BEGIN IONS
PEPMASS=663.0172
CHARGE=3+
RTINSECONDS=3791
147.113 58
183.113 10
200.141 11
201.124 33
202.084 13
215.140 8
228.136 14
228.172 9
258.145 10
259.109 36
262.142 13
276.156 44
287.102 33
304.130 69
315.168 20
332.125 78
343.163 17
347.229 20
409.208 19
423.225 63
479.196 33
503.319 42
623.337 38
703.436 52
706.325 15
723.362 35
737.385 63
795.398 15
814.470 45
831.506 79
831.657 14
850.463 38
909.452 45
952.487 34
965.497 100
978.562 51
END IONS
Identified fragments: no ion series assigned
Candidate sequences: no confident match
Observed mass: 1986.030 Da

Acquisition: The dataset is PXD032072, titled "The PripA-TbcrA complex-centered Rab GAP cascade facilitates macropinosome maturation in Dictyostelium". Sample: Dictyostelium discoideum. Digest: trypsin. The mass spectrometer used was Q Exactive, with HCD as the fragmentation method.